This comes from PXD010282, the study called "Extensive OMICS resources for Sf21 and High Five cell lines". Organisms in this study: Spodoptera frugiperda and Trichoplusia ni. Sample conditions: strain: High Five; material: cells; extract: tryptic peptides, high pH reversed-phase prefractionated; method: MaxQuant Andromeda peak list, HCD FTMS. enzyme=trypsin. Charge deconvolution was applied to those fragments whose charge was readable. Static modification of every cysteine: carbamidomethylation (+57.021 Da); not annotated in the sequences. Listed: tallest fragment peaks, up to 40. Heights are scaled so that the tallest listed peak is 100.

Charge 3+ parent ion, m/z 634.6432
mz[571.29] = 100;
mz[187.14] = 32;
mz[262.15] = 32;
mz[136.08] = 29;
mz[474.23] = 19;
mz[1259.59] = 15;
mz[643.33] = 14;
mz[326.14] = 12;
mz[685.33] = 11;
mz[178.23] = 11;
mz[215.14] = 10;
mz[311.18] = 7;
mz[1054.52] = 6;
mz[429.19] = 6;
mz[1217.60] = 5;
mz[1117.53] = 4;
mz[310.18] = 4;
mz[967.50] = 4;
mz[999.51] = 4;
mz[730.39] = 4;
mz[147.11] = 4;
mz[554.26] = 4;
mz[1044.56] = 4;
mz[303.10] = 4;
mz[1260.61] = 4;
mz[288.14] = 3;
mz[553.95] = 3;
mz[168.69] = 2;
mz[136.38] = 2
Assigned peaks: 136.08 is imm Y | 187.14 is a2 | 215.14 is b2 | 262.15 is y2 | 429.19 is int(YQH) | 474.23 is y4 | 554.26 is y5-17 | 571.29 is y5 | 685.33 is y6 | 1217.60 is b11
Putative peptide: TLYQHPAVSGYNPPDSR [90%]
Modified residues: none
Chemical formula: C84H124N24O27
Error: +0.5 ppm
Explained intensity: 69%
Bond coverage: 5 of 16
From protein: E3 SUMO-protein ligase PIAS2 isoform X1 (LOC113505171, A0A7E5WS08)
Position in protein: 79-95
Species: Trichoplusia ni
Observed mass: 1900.908 Da
Order taken from the database: T1-L2, Y3-Y11, P14-D15, S16-R17